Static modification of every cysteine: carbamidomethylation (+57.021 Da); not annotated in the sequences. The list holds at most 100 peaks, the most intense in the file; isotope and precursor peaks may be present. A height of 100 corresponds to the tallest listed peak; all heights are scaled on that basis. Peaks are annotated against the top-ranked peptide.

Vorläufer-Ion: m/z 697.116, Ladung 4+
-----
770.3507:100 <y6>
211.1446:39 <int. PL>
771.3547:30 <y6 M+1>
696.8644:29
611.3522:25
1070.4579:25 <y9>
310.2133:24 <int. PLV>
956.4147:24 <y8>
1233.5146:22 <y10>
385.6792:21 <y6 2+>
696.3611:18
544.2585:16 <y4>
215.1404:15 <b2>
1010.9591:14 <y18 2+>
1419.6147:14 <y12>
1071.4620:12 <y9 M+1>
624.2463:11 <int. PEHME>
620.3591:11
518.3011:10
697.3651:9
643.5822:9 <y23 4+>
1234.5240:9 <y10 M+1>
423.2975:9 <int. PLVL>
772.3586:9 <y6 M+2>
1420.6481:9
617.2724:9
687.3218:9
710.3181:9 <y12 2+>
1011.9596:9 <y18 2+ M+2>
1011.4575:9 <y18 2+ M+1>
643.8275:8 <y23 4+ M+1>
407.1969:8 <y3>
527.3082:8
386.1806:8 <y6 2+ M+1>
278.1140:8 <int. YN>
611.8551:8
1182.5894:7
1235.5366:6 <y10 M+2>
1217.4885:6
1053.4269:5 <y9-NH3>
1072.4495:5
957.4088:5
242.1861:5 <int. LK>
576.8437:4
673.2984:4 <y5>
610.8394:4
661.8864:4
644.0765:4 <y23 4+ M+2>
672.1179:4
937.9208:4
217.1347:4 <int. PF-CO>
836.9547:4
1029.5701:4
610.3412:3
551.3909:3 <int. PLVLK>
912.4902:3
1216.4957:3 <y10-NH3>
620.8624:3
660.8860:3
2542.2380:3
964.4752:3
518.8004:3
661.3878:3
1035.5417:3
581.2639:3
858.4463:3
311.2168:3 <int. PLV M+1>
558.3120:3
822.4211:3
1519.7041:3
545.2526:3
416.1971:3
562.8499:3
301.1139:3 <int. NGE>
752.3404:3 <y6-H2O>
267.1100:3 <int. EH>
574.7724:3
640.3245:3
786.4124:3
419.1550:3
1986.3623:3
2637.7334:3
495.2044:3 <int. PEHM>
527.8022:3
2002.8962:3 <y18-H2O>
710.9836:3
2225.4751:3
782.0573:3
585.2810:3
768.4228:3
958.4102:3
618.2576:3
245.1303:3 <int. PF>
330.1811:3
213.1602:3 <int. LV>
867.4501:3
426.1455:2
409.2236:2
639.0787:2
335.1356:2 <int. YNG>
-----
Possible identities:
#1 LTPLVLKPFGNSVSVYNGEPEHMEK (prob. 0.90)
Elemental formula: C126H197N31O38S
Theoretical neutral mass: 2784.4157 Da
Matched intensity: 64%
Cleavages seen: 10 of 24
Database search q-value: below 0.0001
Source protein: Delta(14)-sterol reductase LBR (Lbr, Q3U9G9)
Organism: Mus musculus
Neutral mass: 2784.435 Da
Order not shown by the fragments: L1-T2, P3-K7, P8-V13, S14-V15, G18-E19, M23-K25

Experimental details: The analysed material came from Mus musculus. Sample conditions: strain: A20; tumor type: B cell lymphoma; extract: membrane-enriched fraction. Peptides were produced with trypsin as the protease. These are HCD spectra acquired on Q Exactive.